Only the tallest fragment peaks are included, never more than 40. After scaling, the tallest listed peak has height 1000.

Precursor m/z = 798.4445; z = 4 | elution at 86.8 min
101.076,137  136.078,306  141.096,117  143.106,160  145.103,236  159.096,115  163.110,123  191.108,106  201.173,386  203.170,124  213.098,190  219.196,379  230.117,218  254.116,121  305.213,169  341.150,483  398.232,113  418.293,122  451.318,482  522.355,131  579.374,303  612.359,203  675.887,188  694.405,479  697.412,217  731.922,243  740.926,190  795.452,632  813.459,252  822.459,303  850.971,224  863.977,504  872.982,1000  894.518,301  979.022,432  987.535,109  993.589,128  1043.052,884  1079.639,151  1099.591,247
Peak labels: 451.318 = y1 | 522.355 = y2 | 579.374 = y3 | 694.405 = y4 | 795.452 = y5 | 398.232 = y5^2 | 894.518 = y6 | 993.589 = y7 | 418.293 = b1 | 612.359 = b5^2 | 697.412 = b7^2 | 740.926 = b8^2 | 822.459 = b9^2 | 872.982 = b10^2 | 979.022 = b12^2 | 1043.052 = b13^2 | 1099.591 = b14^2 | 731.922 = b8-H2O^2 | 813.459 = b9-H2O^2 | 863.977 = b10-H2O^2 | 305.213 = cleaved tag
Putative peptide: [iTRAQ8plex]-LK[iTRAQ8plex]EEN[Deamidated]GISYTPDQIVVTN[Deamidated]GAK[iTRAQ8plex]
Estimated confidence: good
Mods: an iTRAQ 8-plex tag on the N-terminus, an iTRAQ 8-plex tag on K2, deamidation on N5, deamidation on N18 and an iTRAQ 8-plex tag on K21; Calculated monoisotopic mass: 3189.7537 Da; Cleavages seen: 15 of 20; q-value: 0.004

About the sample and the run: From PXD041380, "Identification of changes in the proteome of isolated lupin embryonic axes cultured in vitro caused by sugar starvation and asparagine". The study covers Lupinus albus and Lupinus mutabilis. Experimental condition: material: embryonic axes; time: 96 h in vitro culture; medium: Heller medium. Peptides were produced with trypsin as the protease. Spectrometer: Q Exactive.